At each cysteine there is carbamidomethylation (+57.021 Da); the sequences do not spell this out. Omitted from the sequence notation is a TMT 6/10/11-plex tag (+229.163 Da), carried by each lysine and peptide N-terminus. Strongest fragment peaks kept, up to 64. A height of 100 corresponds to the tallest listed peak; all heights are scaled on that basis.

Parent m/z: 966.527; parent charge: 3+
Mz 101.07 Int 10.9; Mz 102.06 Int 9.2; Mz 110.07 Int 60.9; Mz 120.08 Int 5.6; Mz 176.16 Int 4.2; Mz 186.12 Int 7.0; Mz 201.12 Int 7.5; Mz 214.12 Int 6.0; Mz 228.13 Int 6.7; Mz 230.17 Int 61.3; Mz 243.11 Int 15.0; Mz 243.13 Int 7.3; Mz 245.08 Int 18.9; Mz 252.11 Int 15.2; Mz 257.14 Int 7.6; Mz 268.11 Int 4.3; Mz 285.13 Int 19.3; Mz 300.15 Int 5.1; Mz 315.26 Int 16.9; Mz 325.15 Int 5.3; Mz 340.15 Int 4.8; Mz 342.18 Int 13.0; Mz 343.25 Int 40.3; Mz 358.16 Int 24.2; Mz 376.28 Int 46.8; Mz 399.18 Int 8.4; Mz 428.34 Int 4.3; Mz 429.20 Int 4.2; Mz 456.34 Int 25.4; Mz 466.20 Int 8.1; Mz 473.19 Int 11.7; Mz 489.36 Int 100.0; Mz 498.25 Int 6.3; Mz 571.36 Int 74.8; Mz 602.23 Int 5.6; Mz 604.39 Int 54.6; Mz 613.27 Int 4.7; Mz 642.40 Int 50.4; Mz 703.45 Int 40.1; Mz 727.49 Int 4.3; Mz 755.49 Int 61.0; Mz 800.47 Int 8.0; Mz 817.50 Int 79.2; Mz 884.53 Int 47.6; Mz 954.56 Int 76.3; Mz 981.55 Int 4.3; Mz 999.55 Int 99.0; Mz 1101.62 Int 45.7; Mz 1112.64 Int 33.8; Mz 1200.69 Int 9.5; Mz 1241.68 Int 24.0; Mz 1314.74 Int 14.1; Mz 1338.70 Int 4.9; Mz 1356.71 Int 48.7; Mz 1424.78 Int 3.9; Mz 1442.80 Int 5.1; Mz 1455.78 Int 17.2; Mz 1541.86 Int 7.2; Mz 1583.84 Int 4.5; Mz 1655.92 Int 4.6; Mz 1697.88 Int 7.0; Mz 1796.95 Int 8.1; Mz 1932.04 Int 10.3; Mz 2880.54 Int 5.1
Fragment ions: {"y1": 376.28, "y2": 489.36, "y3": 604.39, "y4": 703.45, "y5": 817.50, "y6": 954.56, "y7": 1101.62, "y8": 1200.69, "y9": 1314.74, "y10": 1442.80, "y11": 1541.86, "b1": 343.25, "b2": 456.34, "b3": 571.36, "b4": 642.40, "b5": 755.49, "b6": 884.53, "b7": 999.55, "b8": 1112.64, "b9": 1241.68, "b10": 1356.71, "b11": 1455.78, "b12": 1583.84, "b13": 1697.88, "b14": 1796.95, "y5-NH3": 800.47, "y10-H2O": 1424.78, "b7-H2O": 981.55, "b10-H2O": 1338.70, "a1": 315.26, "a2": 428.34, "a5": 727.49, "int. NV-CO": 186.12, "int. NV": 214.12, "int. VQ": 228.13, "int. QN": 243.11, "int. LE": 243.13, "int. ED": 245.08, "int. HN": 252.11, "int. FH-CO": 257.14, "int. FH": 285.13, "int. IDA": 300.15, "int. LED-H2O": 340.15, "int. VQN": 342.18, "int. LED": 358.16, "int. FHN": 399.18, "int. DALE": 429.20, "int. HNVD": 466.20, "int. DLED": 473.19, "int. NVFH": 498.25, "imm(Q)": 101.07, "imm(E)": 102.06, "imm(H)": 110.07, "imm(F)": 120.08, "whole tag": 230.17}
Peptide call: LIDALEDLEDVQNVFHNVDLK - 99%
PTMs: only the fixed ones
Molecular formula: C124[13C]8H211N29[15N]2O41
Theoretical neutral mass: 2896.5588 Da
Bond coverage: 20 of 20
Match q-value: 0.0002
From protein: Probable transcriptional regulatory protein SAV0669 (SAV0669, P67181)
Taxon: Staphylococcus aureus
Measured neutral mass: 2896.559 Da
Residues the ladder does not order: none

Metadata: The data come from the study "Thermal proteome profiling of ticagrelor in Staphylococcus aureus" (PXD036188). The specimen is from Staphylococcus aureus. The sample: tmt mix: ticagrelor doses and temperatures (2D thermal proteome profiling). Proteolysis: trypsin. Note that the instrument was Q Exactive.